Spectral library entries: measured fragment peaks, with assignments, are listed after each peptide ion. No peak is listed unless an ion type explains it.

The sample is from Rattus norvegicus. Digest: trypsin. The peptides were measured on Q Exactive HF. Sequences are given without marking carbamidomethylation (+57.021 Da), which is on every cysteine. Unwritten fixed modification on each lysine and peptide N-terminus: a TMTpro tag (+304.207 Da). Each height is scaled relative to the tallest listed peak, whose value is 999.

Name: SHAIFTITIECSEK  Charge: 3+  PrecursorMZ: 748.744
110.071	76	H immonium
120.081	69	F immonium
187.144	85	int. TI-CO
197.128	29	int. TI-H2O
215.139	66	int. TI
221.128	21	int. FT-CO
231.113	19	int. FT-H2O
249.123	50	int. FT
305.214	70	cleaved tag
392.246	56	b1
451.320	306	y1
501.311	87	a2
528.812	51	b7-H2O++
529.305	470	b2
562.352	29	y2-H2O
572.347	87	a3
580.364	146	y2
600.342	999	b3
667.394	256	y3
685.432	225	a4
713.427	776	b4
809.415	26	y4-H2O
827.425	283	y4
832.500	144	a5
860.495	448	b5
933.548	37	a6
938.457	87	y5-H2O
943.532	946	b6-H2O
956.467	280	y5
961.543	263	b6
1046.632	41	a7
1056.616	36	b7-H2O
1069.551	98	y6
1074.625	24	b7
1157.663	525	b8-H2O
1170.600	118	y7
1175.676	74	b8
Conf.: 99%

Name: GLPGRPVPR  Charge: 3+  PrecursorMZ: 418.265
112.087	104	R-NH3 immonium
158.092	38	y1-NH3
175.119	235	y1
255.145	182	y2-NH3
272.172	153	y2
305.214	188	cleaved tag
311.182	50	int. PGR
362.236	219	b1
447.325	111	a2
468.293	567	y4
475.320	318	b2
507.304	47	int. PGRPV
607.368	51	y5-NH3
664.389	213	y6-NH3
761.441	897	y7-NH3
778.468	260	y7
785.495	113	b5
874.526	50	y8-NH3
891.552	39	y8
953.621	140	a7
981.615	116	b7
1252.779	999	parent
Conf.: 99%

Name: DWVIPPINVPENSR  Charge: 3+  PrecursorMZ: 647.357
159.092	22	W immonium
175.119	43	y1
183.149	115	int. IP-CO
195.113	24	int. PP
211.144	48	int. IP
213.160	18	int. VI
228.134	19	int. IN
305.215	54	cleaved tag
308.197	39	int. IPP
325.188	102	int. PIN
376.194	38	y3
420.242	198	b1
422.240	98	int. PPIN
424.256	29	int. PINV
521.309	56	int. PPINV
578.326	70	a2
585.262	58	y5-NH3
602.289	437	y5
606.321	421	b2
677.395	169	a3
701.358	89	y6
705.390	808	b3
790.479	54	a4
798.374	32	y7-NH3
815.401	343	y7
818.473	360	b4
928.485	151	y8
1008.515	27	y9-NH3
1025.538	485	y9
1105.565	66	y10-NH3
1122.591	999	y10
Conf.: 99%

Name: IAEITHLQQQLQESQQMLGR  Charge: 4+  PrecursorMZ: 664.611
110.071	186	H immonium
175.119	80	y1
216.098	53	int. SQ
232.140	168	y2
240.098	79	int. QE-H2O
242.150	55	int. LQ
257.124	57	int. QQ
258.108	46	int. QE
345.224	143	y3
418.298	125	b1
476.262	210	y4
489.335	95	b2
587.296	73	y5-NH3
604.323	297	y5
618.378	194	b3
715.354	98	y6-NH3
731.462	122	b4
732.380	185	y6
802.386	62	y7-NH3
814.500	74	b5-H2O
819.413	441	y7
832.509	277	b5
930.445	56	y8-H2O
931.435	68	y8-NH3
941.573	71	a6
948.456	440	y8
969.568	402	b6
1058.503	56	y9-H2O
1059.489	117	y9-NH3
1076.514	242	y9
1082.652	375	b7
1182.715	79	a8
1189.597	40	y10
1210.710	831	b8
1310.774	99	a9
1321.745	50	b9-NH3
1338.769	787	b9
1438.832	148	a10
1449.802	124	b10-NH3
1466.827	999	b10
1551.917	70	a11
1562.885	77	b11-NH3
1579.911	365	b11
1707.969	140	b12
1809.028	184	a13
1837.011	81	b13
1906.028	43	b14-H2O
Conf.: 99%

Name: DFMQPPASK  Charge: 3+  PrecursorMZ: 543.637
120.081	182	F immonium
141.102	127	int. PA-CO
167.118	29	int. PP-CO
169.097	105	int. PA
195.113	47	int. PP
266.150	45	int. PPA
305.214	155	cleaved tag
420.241	410	b1
451.320	268	y1
538.352	430	y2
567.310	985	b2
591.379	28	y3-H2O
609.389	408	y3
670.356	212	a3
688.433	90	y4-H2O
698.350	649	b3
706.442	999	y4
785.484	34	y5-H2O
798.414	183	a4
803.494	814	y5
809.382	31	b4-NH3
826.409	450	b4
Conf.: 99%

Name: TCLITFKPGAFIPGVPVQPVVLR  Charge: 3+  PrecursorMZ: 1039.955
120.081	33	F immonium
175.119	129	y1
305.215	90	cleaved tag
325.187	34	int. PVQ
373.187	27	int. PGAF
406.262	54	b1
566.292	47	b2
583.393	75	y5
651.382	33	a3
679.378	123	b3
681.426	33	int. TFK
711.453	27	y6
792.461	174	b4
875.499	25	b5-H2O
893.509	97	b5
907.573	303	y8
1022.574	52	b6-H2O
1063.664	48	y10
1143.689	29	y11-NH3
1160.715	999	y11
1273.802	128	y12
1316.758	182	b19++
1420.870	121	y13
1444.885	73	a7
1472.879	592	b7
1491.910	37	y14
1548.926	62	y15
1626.955	57	b9
1645.980	722	y16
1669.998	64	a10
1697.990	189	b10
1817.060	96	a11
1845.059	382	b11
1930.150	88	a12
1958.143	340	b12
2112.218	52	b14
2211.287	70	b15
2225.353	28	y18
2326.403	83	y19
2439.485	24	y20
Conf.: 99%